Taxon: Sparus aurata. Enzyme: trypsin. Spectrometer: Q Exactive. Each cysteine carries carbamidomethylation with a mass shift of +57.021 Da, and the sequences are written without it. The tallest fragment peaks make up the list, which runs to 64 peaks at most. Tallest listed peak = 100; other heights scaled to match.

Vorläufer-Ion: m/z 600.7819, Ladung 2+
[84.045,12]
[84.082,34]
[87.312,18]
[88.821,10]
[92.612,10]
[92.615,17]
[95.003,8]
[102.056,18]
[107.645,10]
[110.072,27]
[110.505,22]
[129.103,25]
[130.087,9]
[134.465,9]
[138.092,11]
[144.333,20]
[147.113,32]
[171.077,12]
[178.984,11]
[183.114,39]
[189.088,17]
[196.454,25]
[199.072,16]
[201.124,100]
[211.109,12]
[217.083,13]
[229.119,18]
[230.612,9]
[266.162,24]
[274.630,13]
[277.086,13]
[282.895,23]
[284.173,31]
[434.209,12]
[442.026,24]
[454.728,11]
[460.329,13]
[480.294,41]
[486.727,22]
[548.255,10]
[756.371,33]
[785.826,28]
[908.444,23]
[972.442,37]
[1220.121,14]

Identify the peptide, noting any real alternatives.
EVSEM(ox)EPVHK
Certainty: 99%

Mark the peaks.
147.113  y1
284.173  y2
480.294  y4
756.371  y6
972.442  y8
486.727  y8 2+
229.119  b2
129.103  y1-H2O
130.087  y1-NH3
266.162  y2-H2O
434.209  y7-H2O 2+
908.444  y8-CH4SO
454.728  y8-CH4SO 2+
211.109  b2-H2O
102.056  a1
201.124  a2
189.088  internal SE-CO
199.072  internal SE-H2O
217.083  internal SE
277.086  internal EM(ox)
84.045  imm E-H2O
84.082  imm K-NH3
110.072  imm H

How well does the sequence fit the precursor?
Calc. m/z 600.7819, error 0.0 ppm.

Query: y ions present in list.
y1, y2, y4, y6 and y8.